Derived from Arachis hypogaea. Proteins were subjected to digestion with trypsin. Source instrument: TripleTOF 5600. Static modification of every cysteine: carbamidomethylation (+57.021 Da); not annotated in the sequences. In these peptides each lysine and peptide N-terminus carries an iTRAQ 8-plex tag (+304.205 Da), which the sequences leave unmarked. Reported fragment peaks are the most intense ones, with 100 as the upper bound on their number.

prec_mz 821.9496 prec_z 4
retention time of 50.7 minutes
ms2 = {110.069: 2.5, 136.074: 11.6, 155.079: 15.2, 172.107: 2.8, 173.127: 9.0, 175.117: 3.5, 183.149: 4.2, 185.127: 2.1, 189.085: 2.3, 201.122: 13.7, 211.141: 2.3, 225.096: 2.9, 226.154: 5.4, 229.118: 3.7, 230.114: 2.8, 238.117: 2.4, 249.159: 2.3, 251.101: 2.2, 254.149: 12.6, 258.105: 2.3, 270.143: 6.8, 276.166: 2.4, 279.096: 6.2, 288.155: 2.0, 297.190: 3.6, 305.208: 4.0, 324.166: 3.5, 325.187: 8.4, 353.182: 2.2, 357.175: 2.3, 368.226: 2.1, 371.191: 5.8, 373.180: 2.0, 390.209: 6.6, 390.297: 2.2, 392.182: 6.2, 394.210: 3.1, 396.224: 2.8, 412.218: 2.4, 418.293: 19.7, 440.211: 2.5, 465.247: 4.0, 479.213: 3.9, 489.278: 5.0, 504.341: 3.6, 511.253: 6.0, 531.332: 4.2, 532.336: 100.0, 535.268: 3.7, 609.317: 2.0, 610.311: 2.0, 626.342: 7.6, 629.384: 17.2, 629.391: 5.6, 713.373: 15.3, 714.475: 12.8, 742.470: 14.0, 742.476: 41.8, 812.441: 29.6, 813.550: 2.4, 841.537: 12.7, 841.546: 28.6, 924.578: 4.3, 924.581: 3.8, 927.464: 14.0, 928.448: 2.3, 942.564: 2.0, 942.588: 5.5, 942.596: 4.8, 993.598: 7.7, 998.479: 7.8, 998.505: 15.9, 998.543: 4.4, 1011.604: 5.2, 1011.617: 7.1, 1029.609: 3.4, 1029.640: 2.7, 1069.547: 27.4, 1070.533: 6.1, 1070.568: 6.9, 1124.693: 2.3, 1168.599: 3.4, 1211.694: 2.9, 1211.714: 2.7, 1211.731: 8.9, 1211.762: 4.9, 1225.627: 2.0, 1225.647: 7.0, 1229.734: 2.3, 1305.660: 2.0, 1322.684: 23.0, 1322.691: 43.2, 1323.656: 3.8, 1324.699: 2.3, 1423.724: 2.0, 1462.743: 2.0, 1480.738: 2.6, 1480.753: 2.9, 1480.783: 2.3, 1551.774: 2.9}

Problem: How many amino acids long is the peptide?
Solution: 29 amino acid residues.

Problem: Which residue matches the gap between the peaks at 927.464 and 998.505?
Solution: The gap is 71.041, which matches alanine (A), residue mass 71.037.

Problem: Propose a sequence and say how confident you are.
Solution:
1. LNPLVTSLSLYDIAGTPGVAADVSHVNTR, probability 99%

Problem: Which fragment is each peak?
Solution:
- 532.336: b2
- 742.476: b4
- 812.441: y7
- 841.546: b5
- 1069.547: y10
- 1322.684: y13
- 418.293: b1
- 998.505: y9
- 713.373: y6
- 155.079: internal-PG
- 927.464: y8
- 201.122: internal-VT
- 254.149: internal-PGV
- 136.074: immonium Y
- 173.127: internal-VT-CO
- 1211.731: b9-H2O
- 325.187: internal-NPL
- 626.342: y5
- 1011.617: b7-H2O
- 270.143: internal-VTS-H2O
- 390.209: y3
- 392.182: internal-LYD
- 279.096: internal-YD
- 511.253: internal-PGVAAD
- 629.391: b3
- 489.278: y4
- 942.596: b6
- 479.213: internal-SLYD
- 924.581: b6-H2O
- 229.118: internal-DI
- 535.268: y10 2+
- 504.341: a2
- 324.166: internal-VSH
- 175.117: y1
- 1029.609: b7
- 1168.599: y11
- 225.096: internal-SH
- 1480.753: y15
- 1551.774: y16
- 396.224: internal-PGVAA
- 230.114: internal-AGT
- 110.069: immonium H
- 813.550: a5
- 276.166: y2
- 189.085: internal-TS
- 1229.734: b9
- 357.175: internal-DIAG
- 1124.693: b8-H2O
- 251.101: internal-YD-CO
- 390.297: a1
- 185.127: internal-IA
- 1462.743: y15-H2O
- 1305.660: y13-NH3
- 1225.627: y12
- 1423.724: y14
- 373.180: y3-NH3
- 609.317: y5-NH3
- 288.155: internal-VTS